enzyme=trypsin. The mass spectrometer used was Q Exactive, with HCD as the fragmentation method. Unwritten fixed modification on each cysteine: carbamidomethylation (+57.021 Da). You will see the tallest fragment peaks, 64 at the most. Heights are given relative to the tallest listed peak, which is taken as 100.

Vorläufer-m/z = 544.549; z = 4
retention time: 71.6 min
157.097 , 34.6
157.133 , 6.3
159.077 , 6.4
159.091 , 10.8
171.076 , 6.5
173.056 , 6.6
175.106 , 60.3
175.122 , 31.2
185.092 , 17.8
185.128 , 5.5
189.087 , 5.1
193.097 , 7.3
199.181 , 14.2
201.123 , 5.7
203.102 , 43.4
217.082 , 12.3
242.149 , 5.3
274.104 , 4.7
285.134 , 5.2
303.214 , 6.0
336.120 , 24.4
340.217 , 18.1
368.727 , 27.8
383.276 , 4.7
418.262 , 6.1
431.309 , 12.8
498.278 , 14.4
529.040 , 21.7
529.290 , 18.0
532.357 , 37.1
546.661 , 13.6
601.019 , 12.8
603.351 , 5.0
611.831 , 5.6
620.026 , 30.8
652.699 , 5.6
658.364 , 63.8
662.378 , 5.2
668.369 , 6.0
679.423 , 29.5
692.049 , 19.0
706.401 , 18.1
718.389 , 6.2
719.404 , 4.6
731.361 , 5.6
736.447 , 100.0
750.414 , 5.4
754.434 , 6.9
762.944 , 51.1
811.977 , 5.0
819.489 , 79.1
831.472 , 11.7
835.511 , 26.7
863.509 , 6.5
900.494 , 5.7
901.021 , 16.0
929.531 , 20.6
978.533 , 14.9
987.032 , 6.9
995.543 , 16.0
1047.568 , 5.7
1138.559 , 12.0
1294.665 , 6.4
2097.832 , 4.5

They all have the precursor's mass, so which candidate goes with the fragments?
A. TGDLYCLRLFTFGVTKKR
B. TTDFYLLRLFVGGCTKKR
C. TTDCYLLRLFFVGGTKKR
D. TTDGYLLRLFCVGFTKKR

Option D: TTDGYLLRLFCVGFTKKR.

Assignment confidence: 0.99
Matched peaks:
175.12 y1
303.21 y2
431.31 y3
532.36 y4
679.42 y5
340.22 y5++
736.45 y6
368.73 y6++
835.51 y7
418.26 y7++
995.54 y8
498.28 y8++
706.40 y11++
762.94 y12++
819.49 y13++
546.66 y13+++
901.02 y14++
601.02 y14+++
929.53 y15++
620.03 y15+++
658.36 y16+++
692.05 y17+++
203.10 b2
754.43 y12-NH3++
185.09 b2-H2O
175.11 a2
157.10 internal VG
173.06 internal DG
189.09 internal TD-CO
217.08 internal TD
274.10 internal TDG
336.12 internal DGY
383.28 internal LLR